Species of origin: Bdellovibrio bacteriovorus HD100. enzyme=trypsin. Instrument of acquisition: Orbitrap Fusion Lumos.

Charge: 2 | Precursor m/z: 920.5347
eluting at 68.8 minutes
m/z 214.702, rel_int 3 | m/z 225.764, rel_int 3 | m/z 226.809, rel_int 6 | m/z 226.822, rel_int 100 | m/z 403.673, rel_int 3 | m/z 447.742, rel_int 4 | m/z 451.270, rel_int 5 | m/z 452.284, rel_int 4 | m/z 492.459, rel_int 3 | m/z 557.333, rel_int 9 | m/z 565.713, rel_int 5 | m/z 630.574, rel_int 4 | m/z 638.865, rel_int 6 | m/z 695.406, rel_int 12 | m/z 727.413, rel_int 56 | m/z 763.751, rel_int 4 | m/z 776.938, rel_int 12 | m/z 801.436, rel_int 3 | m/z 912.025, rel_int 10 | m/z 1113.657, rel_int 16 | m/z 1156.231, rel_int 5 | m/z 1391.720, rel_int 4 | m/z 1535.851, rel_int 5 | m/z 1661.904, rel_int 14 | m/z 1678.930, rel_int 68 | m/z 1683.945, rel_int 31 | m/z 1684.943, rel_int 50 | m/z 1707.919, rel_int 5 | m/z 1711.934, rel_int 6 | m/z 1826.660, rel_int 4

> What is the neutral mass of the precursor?
The expression (m/z − 1.00728) × 2 evaluates to 1839.055 Da.

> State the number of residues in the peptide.
A total of 9 residues.

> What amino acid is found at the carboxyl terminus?
It is arginine (R).

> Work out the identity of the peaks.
[(451.270, "y3"), (727.413, "y5"), (452.284, "b1"), (1113.657, "b4"), (557.333, "b4^2"), (638.865, "b5^2"), (695.406, "b6^2"), (776.938, "b7^2"), (1535.851, "b7-17"), (912.025, "precursor-17^2")]

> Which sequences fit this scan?
[TMTpro]-FK[TMTpro]NDYLYLR (prob. 95%)